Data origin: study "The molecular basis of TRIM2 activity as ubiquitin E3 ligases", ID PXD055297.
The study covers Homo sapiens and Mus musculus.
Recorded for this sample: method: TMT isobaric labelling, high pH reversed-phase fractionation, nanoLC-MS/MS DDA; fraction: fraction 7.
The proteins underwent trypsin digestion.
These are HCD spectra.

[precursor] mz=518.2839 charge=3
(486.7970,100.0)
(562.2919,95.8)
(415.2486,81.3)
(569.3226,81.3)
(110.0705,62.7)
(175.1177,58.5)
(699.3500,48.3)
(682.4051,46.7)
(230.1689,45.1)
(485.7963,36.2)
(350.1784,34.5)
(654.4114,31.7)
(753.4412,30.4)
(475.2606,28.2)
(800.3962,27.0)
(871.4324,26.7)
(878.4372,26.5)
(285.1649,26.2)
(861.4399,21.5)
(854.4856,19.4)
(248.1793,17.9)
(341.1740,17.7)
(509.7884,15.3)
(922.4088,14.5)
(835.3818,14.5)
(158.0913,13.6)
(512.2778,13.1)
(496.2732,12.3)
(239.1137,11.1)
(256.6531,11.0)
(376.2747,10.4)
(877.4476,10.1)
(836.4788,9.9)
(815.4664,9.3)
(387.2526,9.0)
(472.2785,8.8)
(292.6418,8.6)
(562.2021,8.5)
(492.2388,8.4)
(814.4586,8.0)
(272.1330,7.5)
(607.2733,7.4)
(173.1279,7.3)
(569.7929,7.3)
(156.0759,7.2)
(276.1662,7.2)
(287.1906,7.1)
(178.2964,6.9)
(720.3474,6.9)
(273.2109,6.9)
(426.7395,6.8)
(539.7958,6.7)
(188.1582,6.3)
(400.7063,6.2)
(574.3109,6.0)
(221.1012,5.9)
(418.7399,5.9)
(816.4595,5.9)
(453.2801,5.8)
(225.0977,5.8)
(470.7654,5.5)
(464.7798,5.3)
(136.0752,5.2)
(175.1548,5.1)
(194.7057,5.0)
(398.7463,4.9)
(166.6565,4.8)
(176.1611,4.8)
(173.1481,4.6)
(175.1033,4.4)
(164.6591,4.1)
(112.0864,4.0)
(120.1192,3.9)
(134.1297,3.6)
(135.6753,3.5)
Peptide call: [TMT6plex]-GQPGLATHSSVNR
Estimated confidence: 0.99
Modifications: a TMT 6/10/11-plex tag on the N-terminus
Molecular formula: C62[13C]4H110N21[15N]O21
Error: -1.4 ppm
Cleavages seen: 9 of 12
Neutral mass: 1551.830 Da
Order taken from the database: P3-G4, S10-N12
Ions assigned:
- y5, 562.29
- b2, 415.25
- b4, 569.32
- imm. H, 110.07
- y1, 175.12
- y6, 699.35
- b5, 682.41
- whole tag, 230.17
- y6++, 350.18
- a5, 654.41
- b6, 753.44
- y4, 475.26
- y7, 800.40
- y8, 871.43
- b7, 854.49
- y6-H2O++, 341.17
- y1-NH3, 158.09
- parent-H2O+++, 512.28
- b8++, 496.27
- int(TH), 239.11
- b7-H2O, 836.48
- a2, 387.25
- y2-NH3, 272.13
- y11++, 569.79
- b1, 287.19
- b9++, 539.80
- y7++, 400.71
- int(TH-H2O), 221.10
- int(HS), 225.10
- imm. R-NH3, 112.09